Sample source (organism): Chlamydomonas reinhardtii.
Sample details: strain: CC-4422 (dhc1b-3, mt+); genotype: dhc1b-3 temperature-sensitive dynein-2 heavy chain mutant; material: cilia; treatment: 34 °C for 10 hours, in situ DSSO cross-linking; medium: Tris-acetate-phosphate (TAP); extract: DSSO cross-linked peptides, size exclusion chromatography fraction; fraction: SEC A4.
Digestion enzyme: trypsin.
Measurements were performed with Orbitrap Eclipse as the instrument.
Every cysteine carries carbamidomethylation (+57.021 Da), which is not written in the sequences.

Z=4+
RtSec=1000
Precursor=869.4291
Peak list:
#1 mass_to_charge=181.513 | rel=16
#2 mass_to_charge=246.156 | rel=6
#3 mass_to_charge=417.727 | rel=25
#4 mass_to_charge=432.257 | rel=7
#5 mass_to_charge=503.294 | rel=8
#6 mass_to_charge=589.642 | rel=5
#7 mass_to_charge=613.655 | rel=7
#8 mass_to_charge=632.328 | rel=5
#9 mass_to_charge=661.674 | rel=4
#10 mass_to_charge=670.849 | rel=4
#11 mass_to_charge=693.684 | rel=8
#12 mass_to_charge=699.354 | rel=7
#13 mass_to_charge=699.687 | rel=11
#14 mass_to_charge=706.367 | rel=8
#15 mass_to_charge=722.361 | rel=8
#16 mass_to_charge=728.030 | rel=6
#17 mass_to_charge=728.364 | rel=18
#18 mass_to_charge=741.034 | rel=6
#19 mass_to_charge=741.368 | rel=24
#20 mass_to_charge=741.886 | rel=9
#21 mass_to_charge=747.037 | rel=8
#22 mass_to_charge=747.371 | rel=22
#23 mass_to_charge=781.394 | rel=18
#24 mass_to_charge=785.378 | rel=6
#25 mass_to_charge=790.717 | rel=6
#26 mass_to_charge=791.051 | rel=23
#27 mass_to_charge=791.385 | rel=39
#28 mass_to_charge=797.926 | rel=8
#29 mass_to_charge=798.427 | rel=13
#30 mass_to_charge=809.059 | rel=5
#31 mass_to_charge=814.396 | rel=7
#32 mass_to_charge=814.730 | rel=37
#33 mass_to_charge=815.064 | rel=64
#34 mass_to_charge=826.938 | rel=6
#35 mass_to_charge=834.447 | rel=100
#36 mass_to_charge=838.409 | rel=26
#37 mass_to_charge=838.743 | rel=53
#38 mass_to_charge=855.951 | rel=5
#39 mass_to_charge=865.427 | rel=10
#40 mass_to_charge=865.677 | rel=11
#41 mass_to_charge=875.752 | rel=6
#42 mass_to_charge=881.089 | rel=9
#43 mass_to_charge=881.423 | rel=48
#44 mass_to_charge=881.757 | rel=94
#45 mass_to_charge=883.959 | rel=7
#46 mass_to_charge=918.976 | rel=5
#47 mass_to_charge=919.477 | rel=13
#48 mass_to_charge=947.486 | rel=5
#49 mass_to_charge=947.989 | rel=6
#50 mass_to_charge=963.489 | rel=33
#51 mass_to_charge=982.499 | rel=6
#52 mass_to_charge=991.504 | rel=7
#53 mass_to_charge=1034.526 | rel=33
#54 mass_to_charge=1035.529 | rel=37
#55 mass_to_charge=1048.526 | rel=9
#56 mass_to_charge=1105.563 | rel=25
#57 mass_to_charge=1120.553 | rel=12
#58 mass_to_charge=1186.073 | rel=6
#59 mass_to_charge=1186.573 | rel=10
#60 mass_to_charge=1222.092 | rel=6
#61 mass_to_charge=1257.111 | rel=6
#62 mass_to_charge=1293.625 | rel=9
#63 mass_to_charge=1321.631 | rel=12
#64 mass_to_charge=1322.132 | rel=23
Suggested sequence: RAVSETHPPGHGLAALGGGAGSNSGMAAEPSFASVAR
Posterior probability: 90%
Formula: C146H232N48O49S; Monoisotopic mass: 3473.6858 Da; Error: +0.4 ppm; Share of listed intensity explained: 41%; Source protein: Uncharacterized protein (CHLRE_16g682850v5, A0A2K3CUY1); Residues: 269-305; Observed mass: 3473.687 Da; Stretches of unproven order: R1-H7, P8-G10, H11-L16, G17-A20, S22-S24, P30-F32, S34-V35, A36-R37
Assigned peaks: 246.156: y2, 417.727: y8^2, 432.257: y4, 503.294: y5, 728.030: b24^3, 747.037: b25^3, 781.394: b7, 790.717: b26^3, 797.926: b16^2, 798.427: b16^2+i, 814.396: b27^3, 815.064: y27^3, 834.447: y8, 881.089: b29^3, 918.976: b20^2, 947.486: b21^2, 947.989: b21^2+i, 963.489: y9, 982.499: b22-NH3^2, 1034.526: y10, 1035.529: y10+i, 1105.563: y11, 1222.092: y27^2, 1293.625: y13